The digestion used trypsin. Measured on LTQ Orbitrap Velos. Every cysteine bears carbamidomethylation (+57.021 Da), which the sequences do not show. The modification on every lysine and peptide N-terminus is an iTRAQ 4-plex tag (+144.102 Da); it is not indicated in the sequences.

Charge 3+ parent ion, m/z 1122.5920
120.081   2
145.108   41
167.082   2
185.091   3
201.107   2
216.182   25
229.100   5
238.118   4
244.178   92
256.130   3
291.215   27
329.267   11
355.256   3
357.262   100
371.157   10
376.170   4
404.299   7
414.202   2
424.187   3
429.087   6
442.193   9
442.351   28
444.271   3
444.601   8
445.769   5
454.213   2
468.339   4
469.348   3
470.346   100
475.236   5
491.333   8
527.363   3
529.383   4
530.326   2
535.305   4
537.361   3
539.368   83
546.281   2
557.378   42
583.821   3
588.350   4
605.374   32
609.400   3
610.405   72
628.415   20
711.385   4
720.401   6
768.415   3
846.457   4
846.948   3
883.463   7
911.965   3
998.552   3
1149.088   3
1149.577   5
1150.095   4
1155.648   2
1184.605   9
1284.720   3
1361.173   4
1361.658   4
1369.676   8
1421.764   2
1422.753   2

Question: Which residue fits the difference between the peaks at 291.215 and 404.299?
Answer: The two peaks differ by 113.084; this matches leucine or isoleucine (L/I), residue mass 113.084.

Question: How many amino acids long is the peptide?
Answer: 27 residues.

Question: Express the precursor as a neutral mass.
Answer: 3364.754 Da, where the mass equals 3 times (m/z − 1.00728).

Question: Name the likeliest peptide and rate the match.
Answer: VIISAPSADAPMFVMGVNHEKYDNSLK, 99%

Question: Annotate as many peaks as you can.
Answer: 291.215: y1; 404.299: y2; 491.333: y3; 605.374: y4; 720.401: y5; 883.463: y6; 1421.764: y9; 711.385: y9++; 846.457: y12++; 911.965: y13++; 1149.088: y17++; 1184.605: y18++; 1369.676: y22++; 244.178: b1; 357.262: b2; 470.346: b3; 557.378: b4; 628.415: b5; 588.350: y4-NH3; 1361.173: y22-NH3++; 539.368: b4-H2O; 610.405: b5-H2O; 216.182: a1; 329.267: a2; 442.351: a3; 529.383: a4; 167.082: PS-H2O internal; 185.091: PS internal; 201.107: PM-CO internal; 229.100: PM internal; 238.118: SAP-H2O internal; 256.130: SAP internal; 371.157: PSAD internal; 376.170: PMF internal; 442.193: PSADA internal; 475.236: PMFV internal; 120.081: immonium F; 145.108: intact tag; 846.948: y12++ M+1; 1149.577: y17++ M+1; 1150.095: y17++ M+2; 1361.658: y22-NH3++ M+1; 1422.753: y9 M+1

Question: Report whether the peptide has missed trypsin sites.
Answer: 1, located after K21.

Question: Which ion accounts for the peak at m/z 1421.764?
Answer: The peak at m/z 1421.764 is the ion y9, which here means the last 9 residues (HEKYDNSLK), charge 1+.

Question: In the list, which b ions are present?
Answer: b1, b2, b3, b4 and b5.

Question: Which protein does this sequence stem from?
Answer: Glyceraldehyde-3-phosphate dehydrogenase (GAPDH, P04406), residues 119 to 145.